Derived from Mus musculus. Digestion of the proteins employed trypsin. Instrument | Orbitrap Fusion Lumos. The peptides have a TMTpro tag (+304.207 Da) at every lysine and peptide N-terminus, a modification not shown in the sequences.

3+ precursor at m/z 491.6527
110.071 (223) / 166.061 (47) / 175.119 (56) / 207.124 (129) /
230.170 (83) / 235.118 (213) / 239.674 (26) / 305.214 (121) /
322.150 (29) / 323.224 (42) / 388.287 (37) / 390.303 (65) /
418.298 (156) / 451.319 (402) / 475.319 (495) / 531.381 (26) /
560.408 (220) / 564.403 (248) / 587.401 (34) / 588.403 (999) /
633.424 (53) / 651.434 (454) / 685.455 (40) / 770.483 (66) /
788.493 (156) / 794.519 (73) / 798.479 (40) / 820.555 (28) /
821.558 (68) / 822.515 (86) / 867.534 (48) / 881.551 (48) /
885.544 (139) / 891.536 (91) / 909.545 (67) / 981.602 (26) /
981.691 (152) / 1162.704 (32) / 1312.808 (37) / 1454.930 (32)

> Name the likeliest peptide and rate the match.
IGLPHSIK 99%

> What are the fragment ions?
110.071 = immonium H, 207.124 = int. PH-CO, 235.118 = int. PH, 305.214 = intact tag, 322.150 = int. PHS, 390.303 = a1, 418.298 = b1, 451.319 = y1, 475.319 = b2, 560.408 = a3, 564.403 = y2, 588.403 = b3, 633.424 = y3-H2O, 651.434 = y3, 685.455 = b4, 770.483 = y4-H2O, 788.493 = y4, 794.519 = a5, 822.515 = b5, 867.534 = y5-H2O, 881.551 = a6, 885.544 = y5, 891.536 = b6-H2O, 909.545 = b6, 981.602 = y6-NH3